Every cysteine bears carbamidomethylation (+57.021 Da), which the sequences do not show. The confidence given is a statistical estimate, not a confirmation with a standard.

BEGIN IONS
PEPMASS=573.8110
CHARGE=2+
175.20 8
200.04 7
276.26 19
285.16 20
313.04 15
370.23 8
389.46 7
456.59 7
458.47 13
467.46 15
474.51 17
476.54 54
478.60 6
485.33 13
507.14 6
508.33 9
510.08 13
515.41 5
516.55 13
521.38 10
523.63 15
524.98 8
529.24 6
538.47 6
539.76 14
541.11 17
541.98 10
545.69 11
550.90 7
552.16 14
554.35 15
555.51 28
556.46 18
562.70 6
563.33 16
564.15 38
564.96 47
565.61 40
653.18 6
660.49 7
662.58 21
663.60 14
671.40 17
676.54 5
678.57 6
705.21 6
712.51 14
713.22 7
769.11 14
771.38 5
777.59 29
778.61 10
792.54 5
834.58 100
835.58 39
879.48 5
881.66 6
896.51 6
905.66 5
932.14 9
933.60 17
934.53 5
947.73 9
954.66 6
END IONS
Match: AGALGDSVSITR
Chance of being right: 70%
Also possible: AGALGN[Deamidated]SVSITR - 20%
Neutral mass: 1145.607 Da
Peak annotations, taking the likeliest candidate: y1+ = 175.20 | b3+ = 200.04 | y2+ = 276.26 | b5+ = 370.23 | y3+ = 389.46 | y4-H2O+ = 458.47 | b6-H2O+ = 467.46 | y9++ = 474.51 | y4+ = 476.54 | b6+ = 485.33 | y10++ = 510.08 | y11++ = 538.47 | b7-H2O+ = 554.35 | parent-H2O++ = 564.96 | y6+ = 662.58 | b8+ = 671.40 | y7+ = 777.59 | y7+ isotope = 778.61 | y8+ = 834.58 | y8+ isotope = 835.58 | y9+ = 947.73 | b11-H2O+ = 954.66

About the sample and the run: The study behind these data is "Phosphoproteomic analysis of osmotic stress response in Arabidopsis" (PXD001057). Species sampled: Arabidopsis thaliana. Seedlings grown in liquid culture 10 d with 14N or 15N nitrogen; mixed 1:1 (treated/control); soluble proteins methanol/chloroform precipitated, trypsin digested, SCX fractionated, TiO2 phosphopeptide enrichment, LC-MS/MS on LTQ Orbitrap. Conditions of this sample: strain: Columbia-0; genotype: wild type; time: 10 d growth, 5 min treatment; medium: modified Murashige and Skoog liquid medium with 1% sucrose; extract: soluble fraction, phosphopeptides enriched by TiO2; fraction: SCX fraction 8. The data come from LTQ Orbitrap. Expect fragment mass errors of up to 0.5 m/z.